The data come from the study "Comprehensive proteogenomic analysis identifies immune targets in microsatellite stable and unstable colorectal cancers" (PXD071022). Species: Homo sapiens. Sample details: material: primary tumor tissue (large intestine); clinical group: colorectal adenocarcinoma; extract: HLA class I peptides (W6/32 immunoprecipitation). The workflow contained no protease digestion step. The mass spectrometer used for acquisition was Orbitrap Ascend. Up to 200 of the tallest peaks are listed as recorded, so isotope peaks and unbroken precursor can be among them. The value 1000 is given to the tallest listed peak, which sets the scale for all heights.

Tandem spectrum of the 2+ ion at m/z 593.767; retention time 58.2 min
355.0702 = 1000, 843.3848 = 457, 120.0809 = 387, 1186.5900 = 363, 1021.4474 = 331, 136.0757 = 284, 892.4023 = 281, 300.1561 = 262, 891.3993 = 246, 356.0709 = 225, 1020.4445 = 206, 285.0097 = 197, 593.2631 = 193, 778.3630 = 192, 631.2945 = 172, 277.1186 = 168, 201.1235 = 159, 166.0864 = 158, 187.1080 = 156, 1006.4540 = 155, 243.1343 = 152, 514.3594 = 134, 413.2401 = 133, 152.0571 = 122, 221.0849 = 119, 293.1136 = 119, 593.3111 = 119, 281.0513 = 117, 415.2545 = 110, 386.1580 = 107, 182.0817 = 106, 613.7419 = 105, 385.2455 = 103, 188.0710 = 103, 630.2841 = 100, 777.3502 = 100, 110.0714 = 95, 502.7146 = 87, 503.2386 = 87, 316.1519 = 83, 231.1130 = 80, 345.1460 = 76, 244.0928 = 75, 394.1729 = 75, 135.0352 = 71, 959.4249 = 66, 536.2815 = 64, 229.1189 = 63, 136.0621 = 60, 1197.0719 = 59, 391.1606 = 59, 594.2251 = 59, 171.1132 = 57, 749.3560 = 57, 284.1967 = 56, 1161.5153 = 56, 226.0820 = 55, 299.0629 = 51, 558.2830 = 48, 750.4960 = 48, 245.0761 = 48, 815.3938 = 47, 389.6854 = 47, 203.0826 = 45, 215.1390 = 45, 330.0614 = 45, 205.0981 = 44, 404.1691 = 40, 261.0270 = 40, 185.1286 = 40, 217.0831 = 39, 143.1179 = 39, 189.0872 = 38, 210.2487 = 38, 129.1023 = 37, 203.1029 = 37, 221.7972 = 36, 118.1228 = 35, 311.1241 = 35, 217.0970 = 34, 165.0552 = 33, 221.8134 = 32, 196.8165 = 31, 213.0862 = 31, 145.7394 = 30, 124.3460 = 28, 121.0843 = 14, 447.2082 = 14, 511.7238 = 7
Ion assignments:
immonium H	110.0714
immonium F	120.0809
immonium F 13C	121.0843
y1+	166.0864
y2-H2O+	277.1186
b5++	316.1519
b3-H2O+	386.1580
b6++	389.6854
y3-H2O+	391.1606
b3+	404.1691
b8-NH3++	502.7146
b4+	503.2386
b5+	631.2945
b6+	778.3630
b7+	892.4023
b8+	1021.4474
Likeliest peptide: HEHVQFNEF
Assignment confidence: 99%
Modified residues: none
Share of listed intensity explained: 23%
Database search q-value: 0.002
Taxon: Homo sapiens
Neutral mass: 1185.519 Da
Order not fixed by the main ion series: H1-H3